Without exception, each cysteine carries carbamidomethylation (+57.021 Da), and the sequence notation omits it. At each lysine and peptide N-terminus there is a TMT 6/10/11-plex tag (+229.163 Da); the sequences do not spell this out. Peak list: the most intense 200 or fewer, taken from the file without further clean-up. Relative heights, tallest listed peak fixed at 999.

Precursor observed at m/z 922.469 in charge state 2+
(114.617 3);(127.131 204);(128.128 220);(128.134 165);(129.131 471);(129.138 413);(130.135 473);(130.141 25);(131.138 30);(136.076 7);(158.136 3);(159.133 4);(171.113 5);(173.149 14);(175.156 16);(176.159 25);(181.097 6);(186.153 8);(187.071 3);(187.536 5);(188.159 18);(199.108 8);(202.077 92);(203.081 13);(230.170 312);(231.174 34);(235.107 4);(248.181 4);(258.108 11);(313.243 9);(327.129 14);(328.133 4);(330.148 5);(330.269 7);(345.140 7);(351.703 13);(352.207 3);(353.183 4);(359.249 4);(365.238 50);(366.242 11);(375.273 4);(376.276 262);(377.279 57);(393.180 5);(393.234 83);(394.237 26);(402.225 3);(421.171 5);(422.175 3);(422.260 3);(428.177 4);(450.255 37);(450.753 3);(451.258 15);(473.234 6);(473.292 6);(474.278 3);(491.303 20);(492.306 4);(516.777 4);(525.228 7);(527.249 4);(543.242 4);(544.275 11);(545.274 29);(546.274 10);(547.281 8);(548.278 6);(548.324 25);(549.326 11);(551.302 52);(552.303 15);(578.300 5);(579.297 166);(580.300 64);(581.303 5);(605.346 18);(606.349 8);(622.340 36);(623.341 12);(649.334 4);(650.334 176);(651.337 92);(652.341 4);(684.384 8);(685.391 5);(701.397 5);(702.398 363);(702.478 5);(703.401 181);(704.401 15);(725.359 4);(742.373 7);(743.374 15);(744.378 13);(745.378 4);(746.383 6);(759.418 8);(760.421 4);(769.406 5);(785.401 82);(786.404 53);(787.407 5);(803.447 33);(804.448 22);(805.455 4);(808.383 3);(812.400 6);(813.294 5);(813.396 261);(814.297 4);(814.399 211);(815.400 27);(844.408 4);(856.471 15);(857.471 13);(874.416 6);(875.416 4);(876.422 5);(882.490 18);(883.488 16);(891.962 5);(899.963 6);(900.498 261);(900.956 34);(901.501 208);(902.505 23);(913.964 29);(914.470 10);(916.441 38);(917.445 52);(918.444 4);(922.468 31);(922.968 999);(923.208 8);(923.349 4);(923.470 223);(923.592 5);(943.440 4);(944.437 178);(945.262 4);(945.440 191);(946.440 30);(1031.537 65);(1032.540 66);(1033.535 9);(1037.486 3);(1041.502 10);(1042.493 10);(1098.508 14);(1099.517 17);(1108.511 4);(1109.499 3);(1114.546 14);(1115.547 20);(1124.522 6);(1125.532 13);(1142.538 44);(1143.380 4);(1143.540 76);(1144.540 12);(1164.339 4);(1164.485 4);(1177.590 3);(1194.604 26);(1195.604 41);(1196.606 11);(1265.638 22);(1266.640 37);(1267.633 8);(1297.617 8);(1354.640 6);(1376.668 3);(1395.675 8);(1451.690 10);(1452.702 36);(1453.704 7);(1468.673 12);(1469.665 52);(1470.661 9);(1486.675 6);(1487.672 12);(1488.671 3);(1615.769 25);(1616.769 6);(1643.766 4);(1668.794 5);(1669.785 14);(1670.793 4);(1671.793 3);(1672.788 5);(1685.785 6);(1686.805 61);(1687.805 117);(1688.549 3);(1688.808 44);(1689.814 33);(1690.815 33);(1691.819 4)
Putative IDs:
- YGEAYMPTPGGDK (confidence 99%)
Elemental formula: C77[13C]8H128N16[15N]2O25S
Theoretical neutral mass: 1842.9228 Da
Bond coverage: 12 of 12
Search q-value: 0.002
Order not shown by the fragments: none
Ion assignments: reporter at 127.131, reporter at 128.128, reporter at 128.134, reporter at 129.131, reporter at 129.138, reporter at 130.135, reporter at 130.141, reporter at 131.138, immonium Y at 136.076, internal PT-CO at 171.113, internal PT-H2O at 181.097, internal GE at 187.071, internal PT at 199.108, cleaved tag at 230.170, cleaved tag M+1 at 231.174, internal AY at 235.107, internal GEA at 258.108, internal PGGD at 327.129, internal PGGD M+1 at 328.133, internal MPT at 330.148, internal PTPG at 353.183, y1-NH3 at 359.249, a1 at 365.238, a1 M+1 at 366.242, y1 at 376.276, y1 M+1 at 377.279, b1 at 393.234, b1 M+1 at 394.237, y6^2+ at 402.225, internal GEAY at 421.171, internal GEAY M+1 at 422.175, a2 at 422.260, b2 at 450.255, b2 M+1 at 451.258, y2-H2O at 473.292, y2-NH3 at 474.278, y2 at 491.303, y2 M+1 at 492.306, internal PTPGGD at 525.228, y3 at 548.324, y3 M+1 at 549.326, a3 at 551.302, a3 M+1 at 552.303, b3 at 579.297, b3 M+1 at 580.300, b3 M+2 at 581.303, y4 at 605.346, y4 M+1 at 606.349, a4 at 622.340, a4 M+1 at 623.341, b4 at 650.334, b4 M+1 at 651.337, b4 M+2 at 652.341, y5-H2O at 684.384, y5-H2O M+1 at 685.391, y5 at 702.398, y5 M+1 at 703.401, y5 M+2 at 704.401, a5 at 785.401, a5 M+1 at 786.404, a5 M+2 at 787.407, y6 at 803.447, y6 M+1 at 804.448, y6 M+2 at 805.455, b5 at 813.396, b5 M+1 at 814.399, b5 M+2 at 815.400, y7-H2O at 882.490, y7-H2O M+1 at 883.488, y7 at 900.498, y7 M+1 at 901.501, y7 M+2 at 902.505, precursor-NH3^2+ at 913.964, precursor-NH3^2+ M+1 at 914.470, a6 at 916.441, precursor^2+ at 922.468, b6 at 944.437, b6 M+1 at 945.440, b6 M+2 at 946.440, y8 at 1031.537, y8 M+1 at 1032.540, y8 M+2 at 1033.535, a8 at 1114.546, b8-H2O at 1124.522, b8 at 1142.538, y9 at 1194.604, y10 at 1265.638, y11-H2O at 1376.668, b12 at 1468.673

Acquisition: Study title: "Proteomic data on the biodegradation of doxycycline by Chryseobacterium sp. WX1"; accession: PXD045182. Sampled organism(s): Chryseobacterium sp. P567. The sample: strain: WX1; material: cells; time: 24 h; medium: doxycycline degradation medium. Protein digestion was performed with trypsin. The mass spectrometer used was Orbitrap Exploris 480, with HCD as the fragmentation method.